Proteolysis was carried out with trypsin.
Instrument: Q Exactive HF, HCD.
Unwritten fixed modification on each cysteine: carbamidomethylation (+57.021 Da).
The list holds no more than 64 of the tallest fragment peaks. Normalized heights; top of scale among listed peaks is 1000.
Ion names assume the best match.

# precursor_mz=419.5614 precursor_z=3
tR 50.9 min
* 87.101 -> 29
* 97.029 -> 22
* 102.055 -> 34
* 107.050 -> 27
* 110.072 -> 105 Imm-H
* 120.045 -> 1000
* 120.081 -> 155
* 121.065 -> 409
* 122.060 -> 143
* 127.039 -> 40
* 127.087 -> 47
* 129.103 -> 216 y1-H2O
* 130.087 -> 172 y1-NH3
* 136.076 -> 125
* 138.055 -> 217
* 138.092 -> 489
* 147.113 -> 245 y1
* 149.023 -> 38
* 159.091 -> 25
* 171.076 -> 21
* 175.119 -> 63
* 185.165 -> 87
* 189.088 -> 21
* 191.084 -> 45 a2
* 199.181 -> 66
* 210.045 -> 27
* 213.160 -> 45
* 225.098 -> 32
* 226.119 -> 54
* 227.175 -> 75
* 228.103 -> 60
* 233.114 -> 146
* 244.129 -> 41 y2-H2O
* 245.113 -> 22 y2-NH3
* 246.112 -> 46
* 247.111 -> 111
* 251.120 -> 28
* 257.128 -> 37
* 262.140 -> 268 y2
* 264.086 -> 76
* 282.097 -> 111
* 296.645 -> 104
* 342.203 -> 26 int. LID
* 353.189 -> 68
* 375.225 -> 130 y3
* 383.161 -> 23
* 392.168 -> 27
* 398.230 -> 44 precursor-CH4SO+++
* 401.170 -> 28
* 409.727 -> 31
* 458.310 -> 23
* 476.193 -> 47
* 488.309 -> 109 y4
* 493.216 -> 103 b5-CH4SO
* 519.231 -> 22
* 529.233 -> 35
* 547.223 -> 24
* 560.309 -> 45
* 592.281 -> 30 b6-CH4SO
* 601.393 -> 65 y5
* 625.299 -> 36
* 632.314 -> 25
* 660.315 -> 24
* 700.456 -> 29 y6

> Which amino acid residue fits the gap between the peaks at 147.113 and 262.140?
Subtraction gives 115.027, which matches the residue mass of aspartate (D) (115.027).

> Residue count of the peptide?
Number of residues: 11.

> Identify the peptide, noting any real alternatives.
  M[Oxidation]ANSHVILIDK (confident)

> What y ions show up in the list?
y1, y2, y3, y4, y5 and y6.

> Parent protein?
Transthyretin-like family protein (ttr-17, Q9XWL1, Caenorhabditis elegans), residues 37 to 47.